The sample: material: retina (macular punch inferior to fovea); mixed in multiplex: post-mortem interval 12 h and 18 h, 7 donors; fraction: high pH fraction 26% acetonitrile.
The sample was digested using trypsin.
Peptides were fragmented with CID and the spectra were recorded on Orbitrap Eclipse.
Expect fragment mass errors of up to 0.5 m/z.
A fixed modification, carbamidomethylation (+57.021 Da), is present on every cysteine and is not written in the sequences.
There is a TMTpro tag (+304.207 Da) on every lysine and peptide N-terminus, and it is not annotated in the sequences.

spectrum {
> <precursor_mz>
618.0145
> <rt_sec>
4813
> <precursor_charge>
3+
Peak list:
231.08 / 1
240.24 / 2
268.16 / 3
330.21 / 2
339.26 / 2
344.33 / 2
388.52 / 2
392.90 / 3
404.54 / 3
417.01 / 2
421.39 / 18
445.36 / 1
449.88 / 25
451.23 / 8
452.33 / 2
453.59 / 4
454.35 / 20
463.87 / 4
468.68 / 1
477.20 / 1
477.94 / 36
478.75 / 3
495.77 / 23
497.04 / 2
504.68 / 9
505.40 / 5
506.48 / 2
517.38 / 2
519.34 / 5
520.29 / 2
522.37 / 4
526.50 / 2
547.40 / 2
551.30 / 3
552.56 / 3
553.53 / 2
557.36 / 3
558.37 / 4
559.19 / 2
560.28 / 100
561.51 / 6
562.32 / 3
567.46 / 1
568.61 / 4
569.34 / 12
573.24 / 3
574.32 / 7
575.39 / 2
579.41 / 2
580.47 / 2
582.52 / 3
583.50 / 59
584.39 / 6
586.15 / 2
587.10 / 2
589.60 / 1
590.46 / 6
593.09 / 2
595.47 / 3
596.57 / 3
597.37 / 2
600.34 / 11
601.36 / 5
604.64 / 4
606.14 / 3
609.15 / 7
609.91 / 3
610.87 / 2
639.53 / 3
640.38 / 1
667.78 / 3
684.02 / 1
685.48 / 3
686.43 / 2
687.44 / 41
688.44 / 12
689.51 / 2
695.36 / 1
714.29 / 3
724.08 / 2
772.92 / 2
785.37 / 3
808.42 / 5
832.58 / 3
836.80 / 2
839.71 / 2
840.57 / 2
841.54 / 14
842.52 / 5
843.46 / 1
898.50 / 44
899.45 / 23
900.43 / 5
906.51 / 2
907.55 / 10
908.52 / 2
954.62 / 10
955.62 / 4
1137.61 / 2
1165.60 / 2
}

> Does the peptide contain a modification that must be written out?
Negative.

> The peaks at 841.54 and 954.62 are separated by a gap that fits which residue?
It works out to 113.08, which fits leucine or isoleucine (L/I) (residue mass 113.08).

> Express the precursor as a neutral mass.
Subtract 1.00728 from the m/z and multiply the result by 3: 1851.022 Da.

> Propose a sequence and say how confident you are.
{"TPALPGLPEDPWVR": 0.98}

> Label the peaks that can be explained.
421.39 (b6(2+)), 449.88 (y7(2+)), 477.94 (b7(2+)), 557.36 (y4), 583.50 (y10(2+)), 687.44 (b4), 688.44 (b4 isotope), 841.54 (b6), 842.52 (b6 isotope), 898.50 (y7), 899.45 (y7 isotope), 954.62 (b7), 955.62 (b7 isotope)

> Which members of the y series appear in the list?
y4, y7 and y10.

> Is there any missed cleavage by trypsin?
None were missed.

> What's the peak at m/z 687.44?
Peak m/z 687.44 -> b4: the first 4 residues (TPAL), charge 1+.